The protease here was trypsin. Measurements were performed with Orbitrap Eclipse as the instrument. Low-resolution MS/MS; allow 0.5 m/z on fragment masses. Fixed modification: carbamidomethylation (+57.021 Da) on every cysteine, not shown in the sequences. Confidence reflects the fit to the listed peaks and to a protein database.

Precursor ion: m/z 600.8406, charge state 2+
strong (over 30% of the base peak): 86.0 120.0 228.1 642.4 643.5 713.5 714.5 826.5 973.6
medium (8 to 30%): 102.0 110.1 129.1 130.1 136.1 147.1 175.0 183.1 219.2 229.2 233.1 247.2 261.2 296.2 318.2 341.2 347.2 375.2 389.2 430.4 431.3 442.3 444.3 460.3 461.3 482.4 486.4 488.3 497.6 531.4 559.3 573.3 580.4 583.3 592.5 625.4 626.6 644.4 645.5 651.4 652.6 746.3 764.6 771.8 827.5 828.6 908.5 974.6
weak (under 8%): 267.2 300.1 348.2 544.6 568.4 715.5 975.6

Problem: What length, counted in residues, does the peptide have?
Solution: It has 12 residues.

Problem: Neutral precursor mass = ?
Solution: In daltons, 1199.667, from (m/z − 1.00728) × 2.

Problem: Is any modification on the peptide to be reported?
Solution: Negative.

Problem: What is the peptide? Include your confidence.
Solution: GAVFLAPDVVGR (0.99)

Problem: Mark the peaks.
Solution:
430.4,y4
642.4,y6
713.5,y7
826.5,y8
973.6,y9
129.1,b2
228.1,b3
375.2,b4
488.3,b5
559.3,b6
625.4,y6-NH3
347.2,a4
460.3,a5
531.4,a6
86.0,immonium L/I
120.0,immonium F
643.5,y6 13C
714.5,y7 13C
827.5,y8 13C
974.6,y9 13C

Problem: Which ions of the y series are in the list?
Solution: y4, y6, y7, y8 and y9.

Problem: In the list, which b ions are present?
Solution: b2, b3, b4, b5 and b6.

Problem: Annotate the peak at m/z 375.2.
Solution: Assignment for m/z 375.2: b4, i.e. the first 4 residues (GAVF), charge 1+.

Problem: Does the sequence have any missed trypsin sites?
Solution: No, none.